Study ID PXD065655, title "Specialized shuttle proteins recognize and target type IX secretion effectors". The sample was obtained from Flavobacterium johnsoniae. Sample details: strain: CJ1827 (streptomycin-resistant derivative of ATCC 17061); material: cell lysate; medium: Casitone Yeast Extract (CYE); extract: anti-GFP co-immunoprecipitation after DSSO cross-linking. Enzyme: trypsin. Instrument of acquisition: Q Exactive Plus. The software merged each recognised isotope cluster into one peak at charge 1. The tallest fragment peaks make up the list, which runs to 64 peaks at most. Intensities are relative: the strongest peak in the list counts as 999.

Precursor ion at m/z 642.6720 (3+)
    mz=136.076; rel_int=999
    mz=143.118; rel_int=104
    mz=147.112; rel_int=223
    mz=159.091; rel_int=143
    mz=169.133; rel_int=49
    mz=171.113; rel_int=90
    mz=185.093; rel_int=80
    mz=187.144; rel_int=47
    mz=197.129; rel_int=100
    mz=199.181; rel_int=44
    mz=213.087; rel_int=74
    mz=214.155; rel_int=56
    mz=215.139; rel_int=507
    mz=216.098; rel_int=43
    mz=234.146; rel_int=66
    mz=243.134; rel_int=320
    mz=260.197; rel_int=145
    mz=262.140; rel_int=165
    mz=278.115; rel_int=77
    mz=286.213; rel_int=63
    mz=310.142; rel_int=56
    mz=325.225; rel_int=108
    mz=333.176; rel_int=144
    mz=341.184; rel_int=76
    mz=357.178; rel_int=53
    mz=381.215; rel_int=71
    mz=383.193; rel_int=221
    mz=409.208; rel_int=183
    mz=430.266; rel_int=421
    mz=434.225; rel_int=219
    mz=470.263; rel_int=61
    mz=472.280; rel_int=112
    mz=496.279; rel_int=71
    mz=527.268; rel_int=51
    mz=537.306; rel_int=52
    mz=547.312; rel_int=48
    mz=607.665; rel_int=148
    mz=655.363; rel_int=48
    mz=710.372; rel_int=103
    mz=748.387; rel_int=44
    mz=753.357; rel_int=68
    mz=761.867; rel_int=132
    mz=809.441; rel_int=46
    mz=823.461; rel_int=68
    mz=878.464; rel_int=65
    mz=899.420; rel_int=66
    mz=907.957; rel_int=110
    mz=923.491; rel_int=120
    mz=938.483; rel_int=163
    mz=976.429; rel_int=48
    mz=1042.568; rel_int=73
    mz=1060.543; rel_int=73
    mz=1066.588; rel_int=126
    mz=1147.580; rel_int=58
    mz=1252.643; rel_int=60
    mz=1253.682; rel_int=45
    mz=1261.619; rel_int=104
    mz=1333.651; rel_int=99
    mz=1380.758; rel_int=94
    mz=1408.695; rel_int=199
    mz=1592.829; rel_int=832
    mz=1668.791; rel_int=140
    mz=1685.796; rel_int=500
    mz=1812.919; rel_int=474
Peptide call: IGYPDKWKDYSALELK
Assignment confidence: confident
Calculated mass: 1924.9935 Da | Error: +0.4 ppm | Share of listed intensity explained: 39% | Bond coverage: 11 of 15
Interpreted peaks: {"immonium Y": 136.076, "a2": 143.118, "y1": 147.112, "immonium W": 159.091, "b2": 171.113, "y2": 260.197, "PDK internal": 341.184, "y12++": 748.387, "y7": 823.461, "y14++": 878.464, "y8": 938.483, "y9": 1066.588, "y10": 1252.643, "y11": 1380.758, "y13": 1592.829, "y15": 1812.919}